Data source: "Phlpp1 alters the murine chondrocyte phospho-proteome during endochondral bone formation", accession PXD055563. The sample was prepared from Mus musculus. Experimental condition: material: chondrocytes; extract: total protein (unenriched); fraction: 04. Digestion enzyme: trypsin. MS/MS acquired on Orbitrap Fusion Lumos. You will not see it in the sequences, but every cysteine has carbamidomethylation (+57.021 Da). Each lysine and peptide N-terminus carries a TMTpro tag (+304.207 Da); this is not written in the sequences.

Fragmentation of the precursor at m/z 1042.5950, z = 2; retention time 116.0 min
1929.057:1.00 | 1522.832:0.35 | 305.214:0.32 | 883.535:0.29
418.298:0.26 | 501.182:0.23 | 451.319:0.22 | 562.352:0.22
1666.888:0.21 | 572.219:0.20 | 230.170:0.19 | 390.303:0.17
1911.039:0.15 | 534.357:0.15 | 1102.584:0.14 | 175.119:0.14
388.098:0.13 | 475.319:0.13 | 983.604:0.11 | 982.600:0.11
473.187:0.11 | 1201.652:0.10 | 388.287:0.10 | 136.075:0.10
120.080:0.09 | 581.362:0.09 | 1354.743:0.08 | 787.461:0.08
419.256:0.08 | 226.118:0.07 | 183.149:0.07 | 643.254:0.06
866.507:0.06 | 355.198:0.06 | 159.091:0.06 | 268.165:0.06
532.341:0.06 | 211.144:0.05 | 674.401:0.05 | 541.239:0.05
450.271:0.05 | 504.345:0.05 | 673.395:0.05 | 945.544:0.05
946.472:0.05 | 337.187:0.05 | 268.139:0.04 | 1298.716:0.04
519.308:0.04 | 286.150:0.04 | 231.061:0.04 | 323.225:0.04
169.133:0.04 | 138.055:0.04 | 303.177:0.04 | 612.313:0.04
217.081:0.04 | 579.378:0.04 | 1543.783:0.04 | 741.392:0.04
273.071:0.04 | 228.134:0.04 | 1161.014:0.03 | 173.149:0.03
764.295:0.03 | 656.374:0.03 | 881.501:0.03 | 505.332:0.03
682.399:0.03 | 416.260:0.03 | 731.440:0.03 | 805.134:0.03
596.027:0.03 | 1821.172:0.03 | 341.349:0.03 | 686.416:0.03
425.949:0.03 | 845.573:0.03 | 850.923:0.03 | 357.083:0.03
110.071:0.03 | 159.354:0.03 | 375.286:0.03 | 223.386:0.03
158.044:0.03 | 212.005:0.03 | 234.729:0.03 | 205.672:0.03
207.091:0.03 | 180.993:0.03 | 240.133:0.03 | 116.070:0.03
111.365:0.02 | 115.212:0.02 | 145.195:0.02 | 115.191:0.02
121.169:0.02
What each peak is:
175.119  y1
303.177  y2
416.260  y3
673.395  y6
883.535  y8
982.600  y9
1354.743  y12
1522.832  y14
1666.888  y16
418.298  b1
475.319  b2
562.352  b3
787.461  b6
1102.584  b8
1201.652  b9
286.150  y2-NH3
656.374  y6-NH3
866.507  y8-NH3
390.303  a1
534.357  a3
226.118  int. PAG
268.165  int. PIG
355.198  int. PIGS
541.239  int. PAGWE
581.362  int. PIGSLI
159.091  immonium W
305.214  tag ion
983.604  y9 13C
First choice: LGSPAGWEVPIGSLIQR
Certainty: 99%
Modifications: only the fixed ones
Formula: C89[13C]7H155N23[15N]2O26
Theoretical neutral mass: 2083.1751 Da
Precursor mass error: +0.2 ppm
Bonds covered: 11 of 16
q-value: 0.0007
Species: Mus musculus
Precursor neutral mass: 2083.175 Da
Stretches of unproven order: P4-A5, W7-E8, P10-I11, G12-L14